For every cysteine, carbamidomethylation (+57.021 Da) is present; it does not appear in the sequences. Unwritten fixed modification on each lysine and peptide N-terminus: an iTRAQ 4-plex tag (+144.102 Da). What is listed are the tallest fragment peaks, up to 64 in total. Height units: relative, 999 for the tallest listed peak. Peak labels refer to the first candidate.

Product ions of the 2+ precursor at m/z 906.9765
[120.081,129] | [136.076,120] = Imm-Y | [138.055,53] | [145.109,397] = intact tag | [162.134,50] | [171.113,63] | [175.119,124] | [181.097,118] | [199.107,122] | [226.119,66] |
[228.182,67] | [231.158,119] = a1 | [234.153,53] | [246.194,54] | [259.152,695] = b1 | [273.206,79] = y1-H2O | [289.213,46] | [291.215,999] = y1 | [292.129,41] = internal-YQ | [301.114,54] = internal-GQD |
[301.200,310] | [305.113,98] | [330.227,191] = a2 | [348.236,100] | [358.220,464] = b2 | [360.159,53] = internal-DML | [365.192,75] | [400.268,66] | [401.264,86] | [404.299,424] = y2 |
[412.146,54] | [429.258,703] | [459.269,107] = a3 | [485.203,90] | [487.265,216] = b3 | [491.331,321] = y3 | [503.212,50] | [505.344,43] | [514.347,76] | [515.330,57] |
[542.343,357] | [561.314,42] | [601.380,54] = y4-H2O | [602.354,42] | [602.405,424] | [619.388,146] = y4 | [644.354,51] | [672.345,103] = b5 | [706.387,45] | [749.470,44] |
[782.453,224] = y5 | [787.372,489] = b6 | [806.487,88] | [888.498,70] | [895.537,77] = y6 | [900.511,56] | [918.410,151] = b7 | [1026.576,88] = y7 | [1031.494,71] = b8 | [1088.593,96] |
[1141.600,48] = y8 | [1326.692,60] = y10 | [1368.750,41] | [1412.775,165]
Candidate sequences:
* NVEGQDMLYQSLK, firm, 99%
PTMs: only the fixed ones
Theoretical neutral mass: 1811.9331 Da
Precursor error: +2.9 ppm
Share of listed intensity explained: 58%
Bonds covered: 11 of 12
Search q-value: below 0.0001
Precursor neutral mass: 1811.938 Da

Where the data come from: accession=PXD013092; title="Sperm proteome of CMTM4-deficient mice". The sample was obtained from Mus musculus. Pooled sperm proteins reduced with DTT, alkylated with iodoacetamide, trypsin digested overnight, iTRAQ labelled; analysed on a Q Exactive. Sample details: material: sperm; itraq mix: Cmtm4 knockout and wild type. Enzyme: trypsin. Note that the instrument was Q Exactive.